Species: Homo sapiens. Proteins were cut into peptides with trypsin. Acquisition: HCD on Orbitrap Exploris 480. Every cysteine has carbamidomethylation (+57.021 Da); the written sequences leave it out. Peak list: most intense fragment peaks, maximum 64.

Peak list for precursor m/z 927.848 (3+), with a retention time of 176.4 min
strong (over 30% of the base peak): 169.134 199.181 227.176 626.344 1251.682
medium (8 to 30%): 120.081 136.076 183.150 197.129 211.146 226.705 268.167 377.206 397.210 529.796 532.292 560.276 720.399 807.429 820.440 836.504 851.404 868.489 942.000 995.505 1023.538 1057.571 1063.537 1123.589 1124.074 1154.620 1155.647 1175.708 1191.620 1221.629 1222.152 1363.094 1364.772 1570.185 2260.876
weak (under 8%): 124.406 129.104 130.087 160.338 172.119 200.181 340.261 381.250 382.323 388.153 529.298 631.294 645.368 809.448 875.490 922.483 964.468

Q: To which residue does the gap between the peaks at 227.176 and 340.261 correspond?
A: The residue mass of leucine or isoleucine (L/I) is 113.084, which matches the gap of 113.085.

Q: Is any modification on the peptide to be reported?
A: No.

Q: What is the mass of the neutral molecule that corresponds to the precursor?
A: A neutral mass of 2780.522 Da follows from (m/z − 1.00728) × 3.

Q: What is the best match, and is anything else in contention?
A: LLLPVAEYFSGVQLPPHLSPFVTEK
Assignment confidence: 0.99
Other possibilities: none in contention

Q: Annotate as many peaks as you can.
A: 377.206 -> y3, 720.399 -> y6, 807.429 -> y7, 1057.571 -> y9, 529.298 -> y9^2+, 1154.620 -> y10, 1251.682 -> y11, 626.344 -> y11^2+, 1364.772 -> y12, 868.489 -> y16^2+, 942.000 -> y17^2+, 1023.538 -> y18^2+, 1123.589 -> y20^2+, 1221.629 -> y22^2+, 227.176 -> b2, 340.261 -> b3, 129.104 -> y1-18, 130.087 -> y1-17, 199.181 -> a2, 169.134 -> internal PV-28, 183.150 -> internal LP-28, 197.129 -> internal PV, 211.146 -> internal LP, 268.167 -> internal PVA, 381.250 -> internal LPVA, 397.210 -> internal PVAE, 532.292 -> internal PPHLS, 560.276 -> internal PVAEY, 120.081 -> immonium F, 136.076 -> immonium Y, 529.796 -> y9^2+ iso1

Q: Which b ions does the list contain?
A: b2 and b3.

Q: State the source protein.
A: Pescadillo homolog (PES1, O00541), residues 406 to 430.